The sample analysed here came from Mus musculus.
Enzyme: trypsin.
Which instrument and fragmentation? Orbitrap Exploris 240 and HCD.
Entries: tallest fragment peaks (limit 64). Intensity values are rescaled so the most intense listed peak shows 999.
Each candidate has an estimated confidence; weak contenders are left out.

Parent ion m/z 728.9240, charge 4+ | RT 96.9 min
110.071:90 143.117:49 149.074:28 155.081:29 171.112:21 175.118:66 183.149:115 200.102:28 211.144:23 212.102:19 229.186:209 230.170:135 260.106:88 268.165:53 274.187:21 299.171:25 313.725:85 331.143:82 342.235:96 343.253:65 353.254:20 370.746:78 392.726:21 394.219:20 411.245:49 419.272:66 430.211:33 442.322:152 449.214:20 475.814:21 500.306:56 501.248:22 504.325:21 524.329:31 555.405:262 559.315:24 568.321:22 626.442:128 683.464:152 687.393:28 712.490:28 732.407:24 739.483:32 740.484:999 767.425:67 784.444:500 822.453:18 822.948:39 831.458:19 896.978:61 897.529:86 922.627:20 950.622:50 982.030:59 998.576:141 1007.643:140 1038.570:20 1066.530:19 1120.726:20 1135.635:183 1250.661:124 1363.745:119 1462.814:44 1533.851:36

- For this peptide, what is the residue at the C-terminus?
  R (arginine).

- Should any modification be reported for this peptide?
  Yep: a TMT 6/10/11-plex tag on the N-terminus.

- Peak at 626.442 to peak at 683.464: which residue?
  Observed difference: 57.022. Matching residue: glycine (G). Residue mass: 57.021.

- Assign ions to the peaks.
  740.484: b6, 784.444: y6, 555.405: b3, 1135.635: y9, 442.322: b2, 683.464: b5, 998.576: y8, 1007.643: b9, 230.170: cleaved tag, 626.442: b4, 1250.661: y10, 1363.745: y11, 183.149: internal-PL-CO, 110.071: immonium H, 260.106: internal-MQ, 897.529: y7, 331.143: internal-MQA, 767.425: y13²⁺, 175.118: y1, 343.253: b1, 896.978: y15²⁺, 982.030: y17²⁺, 268.165: internal-GPL, 950.622: b8, 411.245: y3, 143.117: internal-LG-CO, 1462.814: y12, 822.948: y14-NH3²⁺, 1533.851: y13, 430.211: internal-GIMQ, 524.329: y4, 155.081: internal-GP, 200.102: internal-QA, 712.490: a6, 687.393: y5, 299.171: internal-QAV, 559.315: y9-H2O²⁺, 211.144: internal-PL, 568.321: y9²⁺, 171.112: internal-LG, 274.187: y2, 392.726: y6²⁺, 1038.570: y18²⁺, 1120.726: b10, 394.219: y3-NH3, 922.627: a8, 212.102: internal-GGP, 831.458: y14²⁺, 822.453: y14-H2O²⁺

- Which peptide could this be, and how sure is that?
  (tmt)-LVLAGGPLGIMQAVLDHTIPYLHVR
Conf.: 99%

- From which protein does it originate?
  Isovaleryl-CoA dehydrogenase, mitochondrial (Ivd, Q9JHI5), residues 286 to 310.